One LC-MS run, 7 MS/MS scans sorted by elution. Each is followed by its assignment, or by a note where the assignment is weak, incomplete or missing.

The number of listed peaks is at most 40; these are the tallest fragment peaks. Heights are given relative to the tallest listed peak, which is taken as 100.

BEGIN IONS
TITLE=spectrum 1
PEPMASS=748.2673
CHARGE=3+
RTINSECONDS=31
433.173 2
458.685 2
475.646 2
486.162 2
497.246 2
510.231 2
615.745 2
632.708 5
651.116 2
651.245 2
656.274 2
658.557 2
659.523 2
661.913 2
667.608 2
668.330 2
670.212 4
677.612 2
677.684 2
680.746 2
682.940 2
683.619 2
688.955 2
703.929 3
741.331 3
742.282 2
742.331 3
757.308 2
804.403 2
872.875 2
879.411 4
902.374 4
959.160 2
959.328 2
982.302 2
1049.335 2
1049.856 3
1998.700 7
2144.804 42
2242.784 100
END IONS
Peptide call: unknown
Neutral mass: 2241.780 Da

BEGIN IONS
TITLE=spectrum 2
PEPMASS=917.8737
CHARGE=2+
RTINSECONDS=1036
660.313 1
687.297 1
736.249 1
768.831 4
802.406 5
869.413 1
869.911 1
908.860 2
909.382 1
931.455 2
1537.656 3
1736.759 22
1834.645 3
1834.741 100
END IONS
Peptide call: unidentified
Neutral mass: 1833.733 Da

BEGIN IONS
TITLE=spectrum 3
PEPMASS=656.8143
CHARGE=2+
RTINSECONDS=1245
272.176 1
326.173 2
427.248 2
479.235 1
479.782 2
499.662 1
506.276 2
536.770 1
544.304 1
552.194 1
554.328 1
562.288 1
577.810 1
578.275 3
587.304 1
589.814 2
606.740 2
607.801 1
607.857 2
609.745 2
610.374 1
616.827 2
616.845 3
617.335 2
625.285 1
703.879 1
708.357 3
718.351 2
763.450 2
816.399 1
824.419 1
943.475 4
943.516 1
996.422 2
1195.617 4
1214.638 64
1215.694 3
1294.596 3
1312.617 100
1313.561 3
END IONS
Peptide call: no reliable match
Neutral mass: 1311.614 Da

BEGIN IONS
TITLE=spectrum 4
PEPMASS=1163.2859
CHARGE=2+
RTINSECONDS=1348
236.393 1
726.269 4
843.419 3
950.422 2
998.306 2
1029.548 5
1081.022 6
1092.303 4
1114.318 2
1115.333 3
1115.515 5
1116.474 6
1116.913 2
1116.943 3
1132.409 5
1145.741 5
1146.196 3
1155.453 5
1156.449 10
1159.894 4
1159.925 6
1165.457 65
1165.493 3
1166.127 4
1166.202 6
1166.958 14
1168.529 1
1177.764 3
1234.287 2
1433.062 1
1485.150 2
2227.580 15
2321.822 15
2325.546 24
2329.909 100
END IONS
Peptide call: unidentified
Neutral mass: 2324.557 Da

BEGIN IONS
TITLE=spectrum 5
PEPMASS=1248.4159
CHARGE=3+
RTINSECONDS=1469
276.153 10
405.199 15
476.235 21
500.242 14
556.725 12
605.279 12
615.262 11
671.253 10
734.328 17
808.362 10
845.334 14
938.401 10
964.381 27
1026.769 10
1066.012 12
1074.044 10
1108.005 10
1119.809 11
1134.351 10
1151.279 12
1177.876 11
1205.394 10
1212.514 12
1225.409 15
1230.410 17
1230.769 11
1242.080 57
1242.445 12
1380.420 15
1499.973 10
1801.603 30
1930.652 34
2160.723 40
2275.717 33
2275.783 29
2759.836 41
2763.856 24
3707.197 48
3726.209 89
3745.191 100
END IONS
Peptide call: not identified
Neutral mass: 3742.226 Da

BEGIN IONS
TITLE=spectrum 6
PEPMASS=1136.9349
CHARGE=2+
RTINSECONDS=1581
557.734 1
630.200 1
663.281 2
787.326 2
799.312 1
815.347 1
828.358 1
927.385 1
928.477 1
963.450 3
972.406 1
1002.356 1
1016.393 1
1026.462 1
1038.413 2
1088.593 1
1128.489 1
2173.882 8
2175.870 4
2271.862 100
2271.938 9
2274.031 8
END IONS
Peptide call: no confident match
Neutral mass: 2271.855 Da

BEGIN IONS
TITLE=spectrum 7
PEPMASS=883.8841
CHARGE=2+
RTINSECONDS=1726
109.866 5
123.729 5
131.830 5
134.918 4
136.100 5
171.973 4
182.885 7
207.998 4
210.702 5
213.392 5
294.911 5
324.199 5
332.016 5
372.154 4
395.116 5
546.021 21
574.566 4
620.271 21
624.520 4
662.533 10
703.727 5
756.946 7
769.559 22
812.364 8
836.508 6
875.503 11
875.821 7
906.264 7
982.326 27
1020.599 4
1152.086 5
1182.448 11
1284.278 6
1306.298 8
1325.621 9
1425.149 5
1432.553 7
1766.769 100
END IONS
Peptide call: unknown
Neutral mass: 1765.754 Da

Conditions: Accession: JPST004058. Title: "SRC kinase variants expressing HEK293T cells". This one is from Homo sapiens. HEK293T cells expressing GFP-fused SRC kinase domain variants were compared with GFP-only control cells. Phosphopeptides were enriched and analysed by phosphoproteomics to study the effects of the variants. Peptides were produced with trypsin as the protease.